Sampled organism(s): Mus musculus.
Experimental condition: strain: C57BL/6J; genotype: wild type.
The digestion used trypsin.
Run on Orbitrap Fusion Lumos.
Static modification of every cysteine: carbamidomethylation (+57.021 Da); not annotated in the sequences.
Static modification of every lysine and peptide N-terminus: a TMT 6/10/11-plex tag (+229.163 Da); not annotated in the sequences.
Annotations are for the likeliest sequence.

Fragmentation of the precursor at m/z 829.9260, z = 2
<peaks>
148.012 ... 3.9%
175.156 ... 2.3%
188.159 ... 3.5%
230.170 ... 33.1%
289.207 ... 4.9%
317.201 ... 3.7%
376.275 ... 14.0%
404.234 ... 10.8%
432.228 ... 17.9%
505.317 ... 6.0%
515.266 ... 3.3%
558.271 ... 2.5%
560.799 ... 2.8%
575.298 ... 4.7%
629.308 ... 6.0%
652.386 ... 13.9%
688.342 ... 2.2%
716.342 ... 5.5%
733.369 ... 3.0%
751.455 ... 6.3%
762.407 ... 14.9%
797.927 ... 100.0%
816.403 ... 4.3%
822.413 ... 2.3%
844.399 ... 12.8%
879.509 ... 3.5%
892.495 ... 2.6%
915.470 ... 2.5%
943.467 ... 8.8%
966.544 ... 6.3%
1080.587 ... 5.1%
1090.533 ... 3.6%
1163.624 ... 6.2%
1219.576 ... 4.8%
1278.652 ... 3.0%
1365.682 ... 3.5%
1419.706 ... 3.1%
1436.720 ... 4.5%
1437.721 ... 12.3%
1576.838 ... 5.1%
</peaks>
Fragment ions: y1 (376.28), y2 (505.32), y3 (652.39), y4 (751.46), y5 (879.51), y6 (966.54), y7 (1080.59), b1 (317.20), b2 (432.23), y8-CH4SO (1163.62), y9-CH4SO (1278.65), b3-CH4SO (515.27), b4-CH4SO (629.31), b5-CH4SO (716.34), b6-CH4SO (844.40), b7-CH4SO (943.47), b8-CH4SO (1090.53), b9-CH4SO (1219.58), a1 (289.21), a2 (404.23), prec-CH4SO^2 (797.93), whole tag (230.17)
Proposed peptide: SDM(+15.99)NSQVFEK
Confidence: 0.99
Competing matches: none in contention
Theoretical neutral mass: 1657.8387 Da; Error: -0.8 ppm; Share of listed intensity explained: 78%; Protein's organism: Mus musculus; Order taken from the database: none